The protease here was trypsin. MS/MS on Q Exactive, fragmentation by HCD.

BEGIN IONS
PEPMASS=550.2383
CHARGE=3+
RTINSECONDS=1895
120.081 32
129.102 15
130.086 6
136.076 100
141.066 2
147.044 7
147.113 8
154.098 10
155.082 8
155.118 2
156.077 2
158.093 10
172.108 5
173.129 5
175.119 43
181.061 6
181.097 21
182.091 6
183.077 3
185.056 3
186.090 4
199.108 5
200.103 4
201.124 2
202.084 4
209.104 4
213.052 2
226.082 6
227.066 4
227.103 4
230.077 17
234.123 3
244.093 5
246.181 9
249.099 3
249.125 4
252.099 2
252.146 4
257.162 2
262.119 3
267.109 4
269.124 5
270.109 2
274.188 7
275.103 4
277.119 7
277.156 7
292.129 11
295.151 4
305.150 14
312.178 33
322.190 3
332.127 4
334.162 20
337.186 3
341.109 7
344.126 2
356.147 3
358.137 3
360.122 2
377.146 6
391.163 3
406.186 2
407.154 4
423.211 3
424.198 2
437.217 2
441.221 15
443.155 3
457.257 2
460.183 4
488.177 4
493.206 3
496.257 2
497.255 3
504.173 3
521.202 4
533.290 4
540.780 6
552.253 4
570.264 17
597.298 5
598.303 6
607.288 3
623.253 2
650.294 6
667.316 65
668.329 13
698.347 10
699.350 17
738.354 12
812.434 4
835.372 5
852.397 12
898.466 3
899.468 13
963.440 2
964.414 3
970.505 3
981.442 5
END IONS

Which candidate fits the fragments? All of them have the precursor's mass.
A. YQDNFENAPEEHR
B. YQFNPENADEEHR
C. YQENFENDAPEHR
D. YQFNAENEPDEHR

Result: A, YQDNFENAPEEHR. Compare the matched b and y ions: 12 for A, 7 for B, 4 for C and 4 for D.

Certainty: secure
Peak assignments:
175.119 → y1
312.178 → y2
441.221 → y3
570.264 → y4
667.316 → y5
334.162 → y5++
738.354 → y6
852.397 → y7
981.442 → y8
292.129 → b2
407.154 → b3
521.202 → b4
158.093 → y1-NH3
295.151 → y2-NH3
423.211 → y3-H2O
424.198 → y3-NH3
552.253 → y4-H2O
277.119 → y4-NH3++
650.294 → y5-NH3
835.372 → y7-NH3
964.414 → y8-NH3
275.103 → b2-NH3
504.173 → b4-NH3
493.206 → a4
199.108 → int PE-CO
202.084 → int DN-CO
227.103 → int PE
230.077 → int DN
234.123 → int NF-CO
244.093 → int QD
249.099 → int EH-H2O
262.119 → int NF
267.109 → int EH
356.147 → int PEE
358.137 → int QDN
377.146 → int DNF
391.163 → int NFE
120.081 → imm. F
136.076 → imm. Y